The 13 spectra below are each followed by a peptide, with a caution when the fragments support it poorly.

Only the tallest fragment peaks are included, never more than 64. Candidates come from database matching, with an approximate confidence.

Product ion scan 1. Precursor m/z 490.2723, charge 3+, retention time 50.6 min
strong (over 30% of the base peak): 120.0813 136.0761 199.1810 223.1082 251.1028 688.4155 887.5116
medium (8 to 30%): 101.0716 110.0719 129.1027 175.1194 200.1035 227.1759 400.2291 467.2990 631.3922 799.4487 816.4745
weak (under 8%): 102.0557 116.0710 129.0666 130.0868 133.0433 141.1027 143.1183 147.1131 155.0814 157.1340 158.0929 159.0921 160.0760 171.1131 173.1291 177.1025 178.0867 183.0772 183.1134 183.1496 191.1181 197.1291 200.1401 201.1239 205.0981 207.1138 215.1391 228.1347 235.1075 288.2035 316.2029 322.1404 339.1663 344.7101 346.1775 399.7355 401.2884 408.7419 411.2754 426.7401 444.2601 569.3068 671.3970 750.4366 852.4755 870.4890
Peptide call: no peptide assigned

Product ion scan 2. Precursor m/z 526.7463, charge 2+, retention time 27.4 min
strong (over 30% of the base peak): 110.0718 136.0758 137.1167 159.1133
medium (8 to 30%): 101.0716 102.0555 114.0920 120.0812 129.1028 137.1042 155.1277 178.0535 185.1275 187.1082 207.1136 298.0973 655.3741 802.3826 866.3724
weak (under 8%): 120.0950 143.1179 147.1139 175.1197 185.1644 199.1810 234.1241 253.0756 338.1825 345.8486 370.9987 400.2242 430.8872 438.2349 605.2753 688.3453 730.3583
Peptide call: SVNFDM[Oxidation]TSK[Label:13C(6)15N(2)]
Confidence: 0.35
Also possible: other - 0.65
Annotated peaks: 155.13 y1, 605.28 y5, 866.37 y7, 187.11 b2, 137.12 y1-H2O, 802.38 y7-CH4SO, 159.11 a2, 120.08 imm F

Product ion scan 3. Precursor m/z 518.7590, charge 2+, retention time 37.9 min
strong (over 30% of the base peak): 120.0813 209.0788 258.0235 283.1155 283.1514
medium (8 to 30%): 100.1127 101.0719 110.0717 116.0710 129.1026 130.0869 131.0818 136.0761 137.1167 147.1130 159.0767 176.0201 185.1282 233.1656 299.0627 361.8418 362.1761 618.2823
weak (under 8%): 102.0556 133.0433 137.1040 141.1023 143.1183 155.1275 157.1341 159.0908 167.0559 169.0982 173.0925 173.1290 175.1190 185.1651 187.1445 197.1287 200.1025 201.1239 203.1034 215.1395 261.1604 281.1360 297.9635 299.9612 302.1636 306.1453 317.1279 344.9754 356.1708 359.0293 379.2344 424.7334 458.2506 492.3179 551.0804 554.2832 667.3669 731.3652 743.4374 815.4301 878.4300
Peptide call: SAFLC[Carbamidomethyl]GVM[Oxidation]K[Label:13C(6)15N(2)]
Confidence: 0.75
Also possible: other - 0.25
Annotated peaks: 155.13 y1, 302.16 y2, 458.25 y4, 618.28 y5, 731.37 y6, 878.43 y7, 159.08 b2, 306.15 b3, 137.12 y1-H2O, 554.28 y5-CH4SO, 667.37 y6-CH4SO, 131.08 a2, 120.08 imm F, 133.04 imm C(cam)

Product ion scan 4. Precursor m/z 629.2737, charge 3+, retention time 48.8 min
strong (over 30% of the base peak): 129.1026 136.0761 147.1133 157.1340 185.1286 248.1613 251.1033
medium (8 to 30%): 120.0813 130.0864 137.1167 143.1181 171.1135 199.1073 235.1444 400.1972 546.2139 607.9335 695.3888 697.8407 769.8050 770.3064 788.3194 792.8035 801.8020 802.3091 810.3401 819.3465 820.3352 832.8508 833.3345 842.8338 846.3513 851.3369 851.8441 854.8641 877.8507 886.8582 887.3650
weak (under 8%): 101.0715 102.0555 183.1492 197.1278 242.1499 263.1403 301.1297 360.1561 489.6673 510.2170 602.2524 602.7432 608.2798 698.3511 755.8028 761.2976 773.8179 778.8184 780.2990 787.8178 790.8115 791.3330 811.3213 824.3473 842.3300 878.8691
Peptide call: no confident match

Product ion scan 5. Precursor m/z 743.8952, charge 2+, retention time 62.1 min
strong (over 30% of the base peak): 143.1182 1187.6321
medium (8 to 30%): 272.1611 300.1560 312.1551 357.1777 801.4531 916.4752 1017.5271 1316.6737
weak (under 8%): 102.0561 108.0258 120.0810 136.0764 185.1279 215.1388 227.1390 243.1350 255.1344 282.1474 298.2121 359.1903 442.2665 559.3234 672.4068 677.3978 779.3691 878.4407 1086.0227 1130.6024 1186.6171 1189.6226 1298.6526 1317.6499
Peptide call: not identified

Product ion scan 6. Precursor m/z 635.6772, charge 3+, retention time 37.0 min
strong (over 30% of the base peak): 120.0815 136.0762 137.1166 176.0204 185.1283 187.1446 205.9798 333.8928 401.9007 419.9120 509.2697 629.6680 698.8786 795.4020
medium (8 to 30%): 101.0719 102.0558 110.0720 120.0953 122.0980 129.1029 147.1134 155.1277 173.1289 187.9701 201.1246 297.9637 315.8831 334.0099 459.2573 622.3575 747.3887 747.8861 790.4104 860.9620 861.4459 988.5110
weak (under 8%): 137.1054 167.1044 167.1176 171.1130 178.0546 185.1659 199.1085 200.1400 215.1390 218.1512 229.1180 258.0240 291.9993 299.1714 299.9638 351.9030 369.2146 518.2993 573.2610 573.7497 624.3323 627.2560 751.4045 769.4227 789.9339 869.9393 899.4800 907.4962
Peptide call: R[Label:13C(6)15N(4)]NLDIER[Label:13C(6)15N(4)]PTYTNLNR[Label:13C(6)15N(4)]
Confidence: 0.99
Also possible: none found
Calculated monoisotopic mass: 1904.0007 Da
Explained intensity: 28%
Order not fixed by the main ion series: R1-D4, P8-T9, Y10-N12
Annotated peaks: 185.13 y1, 299.17 y2, 790.41 y6, 988.51 y8, 698.88 y11 2+, 509.27 b4, 622.36 b5, 751.40 b6, 459.26 b7 2+, 747.39 b12 2+, 860.96 b14 2+, 167.12 y1-H2O, 747.89 y12-NH3 2+, 861.45 y14-NH3 2+, 629.67 parent-H2O 3+, 102.06 imm E, 136.08 imm Y

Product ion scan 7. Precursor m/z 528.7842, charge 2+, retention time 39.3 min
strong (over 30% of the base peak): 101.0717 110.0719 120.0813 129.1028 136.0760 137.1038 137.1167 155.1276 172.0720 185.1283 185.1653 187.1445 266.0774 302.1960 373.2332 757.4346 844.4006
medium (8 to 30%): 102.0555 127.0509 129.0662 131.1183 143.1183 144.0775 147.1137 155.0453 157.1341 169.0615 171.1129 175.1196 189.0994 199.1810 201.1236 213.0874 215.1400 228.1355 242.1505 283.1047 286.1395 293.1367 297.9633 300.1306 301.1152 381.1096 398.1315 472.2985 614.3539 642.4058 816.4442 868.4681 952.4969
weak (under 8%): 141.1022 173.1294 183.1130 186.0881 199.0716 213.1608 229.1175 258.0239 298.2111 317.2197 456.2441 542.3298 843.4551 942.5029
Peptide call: NGQDLGVAFK[Label:13C(6)15N(2)]
Confidence: 0.99
Also possible: none found
Calculated monoisotopic mass: 1055.5491 Da
Explained intensity: 50%
Order not fixed by the main ion series: N1-G2, L5-G6
Annotated peaks: 155.13 y1, 302.20 y2, 373.23 y3, 472.30 y4, 642.41 y6, 757.43 y7, 172.07 b2, 300.13 b3, 137.12 y1-H2O, 868.47 y8-NH3, 155.05 b2-NH3, 283.10 b3-NH3, 398.13 b4-NH3, 144.08 a2, 228.14 int. GVA, 286.14 int. DLG, 301.12 int. GQD, 101.07 imm Q, 120.08 imm F

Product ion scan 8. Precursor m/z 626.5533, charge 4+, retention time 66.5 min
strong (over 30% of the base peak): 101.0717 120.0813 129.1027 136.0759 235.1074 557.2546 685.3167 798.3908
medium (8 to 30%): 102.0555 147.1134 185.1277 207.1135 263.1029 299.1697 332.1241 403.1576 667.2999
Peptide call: DFSALESQLQDTQELLQEENR[Label:13C(6)15N(4)]
Confidence: 0.90
Also possible: none found
Calculated monoisotopic mass: 2502.1750 Da
Explained intensity: 79%
Order not fixed by the main ion series: D1-F2, S3-L15
Annotated peaks: 185.13 y1, 299.17 y2, 557.25 y4, 685.32 y5, 798.39 y6, 263.10 b2, 667.30 y5-H2O, 332.12 b3-H2O, 403.16 b4-H2O, 235.11 a2, 101.07 imm Q, 102.06 imm E, 120.08 imm F

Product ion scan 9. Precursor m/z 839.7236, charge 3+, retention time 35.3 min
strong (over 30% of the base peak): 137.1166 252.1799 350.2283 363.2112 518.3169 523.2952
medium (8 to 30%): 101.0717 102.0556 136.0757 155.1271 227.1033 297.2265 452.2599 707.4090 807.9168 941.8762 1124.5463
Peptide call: K[Label:13C(6)15N(2)]AAAPAPEEEM[Oxidation]DEC[Carbamidomethyl]EQALAAEPK[Label:13C(6)15N(2)]
Confidence: 0.90
Also possible: none found
Calculated monoisotopic mass: 2516.1382 Da
Explained intensity: 90%
Order not fixed by the main ion series: K1-A4, P5-A6, P7-E13, C14-Q16, A17-L18, A20-E21
Annotated peaks: 155.13 y1, 252.18 y2, 452.26 y4, 523.30 y5, 707.41 y7, 1124.55 y10, 350.23 b4, 518.32 b6, 137.12 y1-H2O, 363.21 y3-H2O, 227.10 int. PE, 101.07 imm Q, 102.06 imm E

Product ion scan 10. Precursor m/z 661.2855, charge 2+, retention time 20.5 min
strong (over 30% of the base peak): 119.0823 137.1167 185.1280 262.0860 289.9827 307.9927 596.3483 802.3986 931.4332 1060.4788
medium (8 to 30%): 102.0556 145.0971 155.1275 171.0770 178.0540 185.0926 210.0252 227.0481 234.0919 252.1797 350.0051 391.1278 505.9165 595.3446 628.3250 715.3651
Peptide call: TC[Carbamidomethyl]EESSFC[Carbamidomethyl]K[Label:13C(6)15N(2)]R[Label:13C(6)15N(4)]
Confidence: 0.99
Also possible: none found
Calculated monoisotopic mass: 1320.5557 Da
Explained intensity: 44%
Order not fixed by the main ion series: T1-C2, F7-K9
Annotated peaks: 185.13 y1, 628.33 y4, 715.37 y5, 802.40 y6, 931.43 y7, 1060.48 y8, 262.09 b2, 391.13 b3, 234.09 a2, 102.06 imm E

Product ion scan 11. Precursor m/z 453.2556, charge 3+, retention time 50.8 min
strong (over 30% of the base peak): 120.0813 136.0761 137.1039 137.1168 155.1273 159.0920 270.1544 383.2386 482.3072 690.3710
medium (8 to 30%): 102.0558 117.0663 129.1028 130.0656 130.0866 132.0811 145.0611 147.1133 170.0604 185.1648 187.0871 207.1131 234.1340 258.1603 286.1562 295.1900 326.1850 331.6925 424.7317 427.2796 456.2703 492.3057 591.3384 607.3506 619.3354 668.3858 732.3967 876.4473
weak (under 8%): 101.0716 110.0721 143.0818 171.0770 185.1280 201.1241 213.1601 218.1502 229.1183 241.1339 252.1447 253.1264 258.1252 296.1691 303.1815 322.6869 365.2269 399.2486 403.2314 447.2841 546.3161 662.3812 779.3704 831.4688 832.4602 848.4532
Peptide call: no confident match

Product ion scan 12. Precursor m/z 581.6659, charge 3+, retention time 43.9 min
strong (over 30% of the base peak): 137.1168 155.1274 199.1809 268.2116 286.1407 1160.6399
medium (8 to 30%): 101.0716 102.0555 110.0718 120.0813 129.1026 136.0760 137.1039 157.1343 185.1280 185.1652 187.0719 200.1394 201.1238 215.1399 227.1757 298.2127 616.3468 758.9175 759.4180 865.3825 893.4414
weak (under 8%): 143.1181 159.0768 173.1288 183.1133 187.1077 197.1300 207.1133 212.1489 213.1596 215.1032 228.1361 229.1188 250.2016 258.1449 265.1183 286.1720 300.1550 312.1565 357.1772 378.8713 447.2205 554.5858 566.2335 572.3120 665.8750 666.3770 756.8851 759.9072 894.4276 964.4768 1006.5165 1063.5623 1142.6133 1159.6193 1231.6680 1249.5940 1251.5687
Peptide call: LIADVAPSAIR[Label:13C(6)15N(4)]ENDIK[Label:13C(6)15N(2)]
Confidence: 0.90
Also possible: none found
Calculated monoisotopic mass: 1741.9693 Da
Explained intensity: 51%
Order not fixed by the main ion series: P7-D14
Annotated peaks: 155.13 y1, 268.21 y2, 1160.64 y10, 1231.67 y11, 616.35 y11 2+, 665.88 y12 2+, 227.18 b2, 298.21 b3, 137.12 y1-H2O, 250.20 y2-H2O, 572.31 y10-NH3 2+, 199.18 a2, 286.14 int. ADV, 300.16 int. IAD, 357.18 int. ADVA, 102.06 imm E, 666.38 y12 2+ 13C

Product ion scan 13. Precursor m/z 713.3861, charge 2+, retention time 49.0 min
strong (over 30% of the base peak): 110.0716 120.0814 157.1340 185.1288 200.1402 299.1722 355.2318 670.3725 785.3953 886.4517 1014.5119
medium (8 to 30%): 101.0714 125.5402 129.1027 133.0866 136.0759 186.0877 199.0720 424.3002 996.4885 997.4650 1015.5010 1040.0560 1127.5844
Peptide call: IANLQTDLSDGLR[Label:13C(6)15N(4)]
Confidence: 0.99
Also possible: none found
Calculated monoisotopic mass: 1424.7499 Da
Explained intensity: 73%
Order not fixed by the main ion series: I1-A2, L8-D10, G11-R13
Annotated peaks: 355.23 y3, 670.37 y6, 785.40 y7, 886.45 y8, 1014.51 y9, 1127.58 y10, 185.13 b2, 299.17 b3, 996.49 y9-H2O, 997.47 y9-NH3, 157.13 a2, 186.09 int. AN, 101.07 imm Q

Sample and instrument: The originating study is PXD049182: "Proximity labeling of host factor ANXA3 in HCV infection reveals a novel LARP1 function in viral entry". Sample details: organism: Homo sapiens; hepatitis C virus; strain: Huh7.5; material: cell lysate streptavidin pull-down; extract: biotinylated proteins, streptavidin enrichment, in-gel trypsin digest. Protein digestion was performed with trypsin. Measured on Q Exactive (HCD).